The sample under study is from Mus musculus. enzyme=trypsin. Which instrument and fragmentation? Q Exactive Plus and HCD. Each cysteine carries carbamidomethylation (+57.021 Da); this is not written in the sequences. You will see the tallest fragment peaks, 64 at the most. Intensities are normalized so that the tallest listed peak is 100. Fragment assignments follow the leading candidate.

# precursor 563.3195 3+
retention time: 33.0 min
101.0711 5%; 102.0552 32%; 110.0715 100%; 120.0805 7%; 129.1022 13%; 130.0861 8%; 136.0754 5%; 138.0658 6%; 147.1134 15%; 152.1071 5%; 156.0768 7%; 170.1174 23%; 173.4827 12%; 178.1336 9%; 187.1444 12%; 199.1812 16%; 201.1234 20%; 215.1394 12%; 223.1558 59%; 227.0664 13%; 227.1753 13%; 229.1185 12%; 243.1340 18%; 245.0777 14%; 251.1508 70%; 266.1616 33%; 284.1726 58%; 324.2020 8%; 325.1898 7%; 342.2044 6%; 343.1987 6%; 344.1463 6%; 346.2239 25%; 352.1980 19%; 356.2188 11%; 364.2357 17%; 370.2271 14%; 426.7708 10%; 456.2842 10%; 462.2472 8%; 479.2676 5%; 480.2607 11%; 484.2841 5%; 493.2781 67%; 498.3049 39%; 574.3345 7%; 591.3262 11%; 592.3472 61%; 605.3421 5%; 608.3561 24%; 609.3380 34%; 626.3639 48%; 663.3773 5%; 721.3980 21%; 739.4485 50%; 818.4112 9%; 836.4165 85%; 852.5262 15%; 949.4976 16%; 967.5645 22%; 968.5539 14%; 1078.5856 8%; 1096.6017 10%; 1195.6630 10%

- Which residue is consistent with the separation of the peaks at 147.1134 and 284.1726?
  The residue mass of histidine (H) is 137.0589, which matches the gap of 137.0592.

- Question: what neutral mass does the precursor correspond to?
  First m/z − 1.00728, then × 3: 1686.937 Da.

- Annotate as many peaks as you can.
  - 147.1134: y1 +K
- 284.1726: y2 +H
- 498.3049: y3 +K(hib)
- 626.3639: y4 +Q
- 739.4485: y5 +L
- 370.2271: y5^2
- 852.5262: y6 +L
- 426.7708: y6^2
- 967.5645: y7 +D
- 484.2841: y7^2
- 1096.6017: y8 +E
- 1195.6630: y9 +V
- 251.1508: b2 +HL
- 364.2357: b3 +L
- 493.2781: b4 +E
- 592.3472: b5 +V
- 836.4165: b7 +ED
- 949.4976: b8 +L
- 129.1022: y1-H2O
- 130.0861: y1-NH3
- 266.1616: y2-H2O
- 608.3561: y4-H2O
- 609.3380: y4-NH3
- 1078.5856: y8-H2O
- 346.2239: b3-H2O
- 574.3345: b5-H2O
- 818.4112: b7-H2O
- 223.1558: a2
- 199.1812: internal-LL-CO
- 201.1234: internal-EV-CO
- 215.1394: internal-LE-CO
- 227.0664: internal-ED-H2O
- 227.1753: internal-LL
- 229.1185: internal-EV
- 243.1340: internal-LE
- 245.0777: internal-ED
- 324.2020: internal-K(hib)H-CO
- 342.2044: internal-LEV
- 343.1987: internal-QK(hib)
- 344.1463: internal-VED
- 352.1980: internal-K(hib)H
- 356.2188: internal-LLE
- 456.2842: internal-LQK(hib)
- 480.2607: internal-QK(hib)H
- 101.0711: imm Q
- 102.0552: imm E
- 110.0715: imm H

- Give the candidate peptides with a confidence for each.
  HLLEVEDLLQK(hib)HK
Posterior probability: 0.90